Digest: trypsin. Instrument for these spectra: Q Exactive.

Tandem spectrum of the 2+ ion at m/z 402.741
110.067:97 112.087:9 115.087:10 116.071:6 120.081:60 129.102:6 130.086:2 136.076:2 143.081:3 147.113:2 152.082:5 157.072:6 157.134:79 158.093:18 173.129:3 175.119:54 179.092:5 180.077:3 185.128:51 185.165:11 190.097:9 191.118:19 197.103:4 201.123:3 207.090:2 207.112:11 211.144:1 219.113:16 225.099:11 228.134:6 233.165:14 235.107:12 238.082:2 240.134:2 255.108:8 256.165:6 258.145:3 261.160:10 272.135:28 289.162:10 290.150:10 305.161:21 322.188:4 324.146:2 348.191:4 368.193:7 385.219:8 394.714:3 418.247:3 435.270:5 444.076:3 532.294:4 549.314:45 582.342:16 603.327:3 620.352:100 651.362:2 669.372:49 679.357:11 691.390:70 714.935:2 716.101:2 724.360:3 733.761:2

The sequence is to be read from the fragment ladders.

At charge 2+, a precursor m/z of 402.741 gives a neutral mass of 803.467 Da.

Reading from the C-terminal end, the y series starts at water plus a proton (19.018):
y1 175.119: +156.101 = R
y2 289.162: +114.043 = N
y4 549.314: +260.152 = a gap that fits F + L/I (order open)
y5 620.352: +71.038 = A
y6 691.390: +71.038 = A
Taking the last y ion from MH+ leaves 113.08 = L/I

b ions: N-terminus first, starting mass one proton (1.007):
b2 185.128: +184.121 = a gap that fits A + L/I (order open)
b3 256.165: +71.037 = A

Partial sequence: LAA[gap 260.152]NR. L stands for leucine or isoleucine, which have the same mass.

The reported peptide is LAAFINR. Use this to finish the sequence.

FI accounts for the 260.152 gap (calc. 260.152).
Total: 803.465 Da calculated, 803.467 Da from the precursor.

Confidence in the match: near certain
Peak assignments: 112.087 = imm(R-NH3) | 115.087 = AA-CO internal | 120.081 = imm(F) | 143.081 = AA internal | 157.134 = a2 | 158.093 = y1-NH3 | 175.119 = y1 | 185.128 = b2 | 191.118 = AF-CO internal | 219.113 = AF internal | 228.134 = IN internal | 233.165 = FI-CO internal | 256.165 = b3 | 261.160 = FI internal | 272.135 = y2-NH3 | 289.162 = y2 | 290.150 = AAF internal | 385.219 = b4-H2O | 549.314 = y4 | 603.327 = y5-NH3 | 620.352 = y5 | 691.390 = y6